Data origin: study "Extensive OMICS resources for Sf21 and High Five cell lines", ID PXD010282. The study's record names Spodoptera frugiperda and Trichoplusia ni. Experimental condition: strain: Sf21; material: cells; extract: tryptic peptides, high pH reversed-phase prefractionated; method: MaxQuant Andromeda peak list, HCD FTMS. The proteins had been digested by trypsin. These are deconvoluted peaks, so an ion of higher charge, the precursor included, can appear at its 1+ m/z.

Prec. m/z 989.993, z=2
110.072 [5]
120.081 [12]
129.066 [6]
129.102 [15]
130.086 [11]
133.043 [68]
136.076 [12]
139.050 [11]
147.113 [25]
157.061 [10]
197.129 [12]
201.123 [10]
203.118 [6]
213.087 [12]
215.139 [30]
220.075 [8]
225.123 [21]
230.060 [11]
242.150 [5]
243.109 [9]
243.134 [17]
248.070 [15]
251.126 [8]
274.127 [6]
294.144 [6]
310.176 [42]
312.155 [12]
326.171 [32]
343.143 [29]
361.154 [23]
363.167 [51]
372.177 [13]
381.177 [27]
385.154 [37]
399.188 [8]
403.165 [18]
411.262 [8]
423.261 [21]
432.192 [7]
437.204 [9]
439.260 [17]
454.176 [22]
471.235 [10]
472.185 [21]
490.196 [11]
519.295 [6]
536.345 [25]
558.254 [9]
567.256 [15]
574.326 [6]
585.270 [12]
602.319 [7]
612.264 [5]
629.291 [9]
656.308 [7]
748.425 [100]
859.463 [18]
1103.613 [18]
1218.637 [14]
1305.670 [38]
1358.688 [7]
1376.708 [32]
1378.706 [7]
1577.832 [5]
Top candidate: ELC[Carbamidomethyl]SLASDLNQPDLLYK
Match confidence: 99%
Formula: C86H139N21O30S
Monoisotopic mass: 1977.9717 Da
Intensity explained: 71%
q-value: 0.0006
Measured neutral mass: 1977.971 Da
Residues the ladder does not order: E1-L2, L9-Q11, P12-D13
Interpreted peaks:
ion	m/z
y1-H2O	129.10
y1-NH3	130.09
imm. C(cam)	133.04
imm. Y	136.08
y1	147.11
SL internal	201.12
PD internal	213.09
a2	215.14
C[Carbamidomethyl]S-CO internal	220.08
b2-H2O	225.12
C[Carbamidomethyl]S-H2O internal	230.06
NQ internal	243.11
b2	243.13
C[Carbamidomethyl]S internal	248.07
y2	310.18
PDL internal	326.17
LC[Carbamidomethyl]S-H2O internal	343.14
LC[Carbamidomethyl]S internal	361.15
b3-H2O	385.15
b3	403.17
y3	423.26
C[Carbamidomethyl]SLA internal	432.19
b4-H2O	472.19
b4	490.20
y4	536.35
b5-H2O	585.27
PDLLY internal	602.32
b6-H2O	656.31
y6	748.43
y7-NH3	859.46
y9	1103.61
y10	1218.64
y11	1305.67
y12-H2O	1358.69
y12	1376.71